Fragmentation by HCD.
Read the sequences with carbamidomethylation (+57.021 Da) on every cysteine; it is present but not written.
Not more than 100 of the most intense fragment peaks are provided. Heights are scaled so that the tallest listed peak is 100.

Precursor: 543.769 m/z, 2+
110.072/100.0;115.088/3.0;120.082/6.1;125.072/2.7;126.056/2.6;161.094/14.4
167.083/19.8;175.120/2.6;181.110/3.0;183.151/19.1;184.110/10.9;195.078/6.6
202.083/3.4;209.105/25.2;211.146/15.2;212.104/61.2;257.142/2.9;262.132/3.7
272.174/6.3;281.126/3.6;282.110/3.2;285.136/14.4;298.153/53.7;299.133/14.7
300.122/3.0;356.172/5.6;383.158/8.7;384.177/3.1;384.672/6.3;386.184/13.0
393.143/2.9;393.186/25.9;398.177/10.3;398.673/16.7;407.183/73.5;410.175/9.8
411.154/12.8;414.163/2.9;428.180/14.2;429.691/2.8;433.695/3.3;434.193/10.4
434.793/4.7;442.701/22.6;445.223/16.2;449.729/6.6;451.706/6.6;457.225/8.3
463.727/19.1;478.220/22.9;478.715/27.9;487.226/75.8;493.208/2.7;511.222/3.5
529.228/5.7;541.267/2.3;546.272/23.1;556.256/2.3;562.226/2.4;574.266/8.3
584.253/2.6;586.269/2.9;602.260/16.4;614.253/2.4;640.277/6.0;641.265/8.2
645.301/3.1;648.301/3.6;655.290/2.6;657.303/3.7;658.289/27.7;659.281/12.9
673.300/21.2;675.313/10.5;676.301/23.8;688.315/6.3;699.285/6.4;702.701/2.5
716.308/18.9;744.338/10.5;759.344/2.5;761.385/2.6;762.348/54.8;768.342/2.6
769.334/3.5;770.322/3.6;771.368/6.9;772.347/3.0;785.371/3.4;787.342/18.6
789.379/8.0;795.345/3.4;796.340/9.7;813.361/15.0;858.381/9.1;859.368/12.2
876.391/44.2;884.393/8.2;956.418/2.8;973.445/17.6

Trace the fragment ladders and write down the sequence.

The precursor at m/z 543.769, charge 2+, has a neutral mass of 1085.523 Da.

y ions: C-terminus first, starting mass water plus a proton (19.018):
y2 161.094: +142.076 = tentatively A + A
y3 298.153: +137.059 = H
y4 445.223: +147.070 = F
y5 546.272: +101.049 = T
y6 675.313: +129.041 = E
y7 762.348: +87.035 = S
y8 876.391: +114.043 = N
y9 973.445: +97.054 = P
Gap from the last y ion to MH+: 113.09 = L/I

b fragments, read from the N-terminus, starting with one proton (1.007):
b2 211.146: +210.139 = a gap consistent with L/I + P
b? 541.267: +330.121 = residues not identified by this step
b? 789.379: +248.112 = a gap consistent with F + T
MH+ less water exceeds the last b ion by 279.14, corresponding to residues not identified by this step

What the steps support is LPNSETFH<gap 142.076>; they leave the rest open. Each L may be isoleucine.

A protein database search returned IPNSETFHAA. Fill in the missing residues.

142.076: AA, 142.074 by calculation
Its calculated mass is 1085.514 Da, and the precursor gives 1085.523.

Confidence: near certain
Peak labels:
- immonium H, 110.07
- immonium F, 120.08
- y2, 161.09
- int HA-CO, 181.11
- a2, 183.15
- int PN-CO, 184.11
- int NS, 202.08
- int HA, 209.11
- b2, 211.15
- int PN, 212.10
- int FH-CO, 257.14
- int FH, 285.14
- y3, 298.15
- int FHA, 356.17
- int TFH, 386.18
- int PNSE, 428.18
- y8-H2O²⁺, 429.69
- y4, 445.22
- int TFHA, 457.23
- b8²⁺, 463.73
- y9-H2O²⁺, 478.22
- y9-NH3²⁺, 478.72
- y9²⁺, 487.23
- int PNSET, 529.23
- b5, 541.27
- y5, 546.27
- y6-H2O, 657.30
- y6, 675.31
- int PNSETF, 676.30
- y7-H2O, 744.34
- a7, 761.39
- y7, 762.35
- b7-H2O, 771.37
- b7, 789.38
- y8-H2O, 858.38
- y8-NH3, 859.37
- y8, 876.39
- y9-NH3, 956.42
- y9, 973.45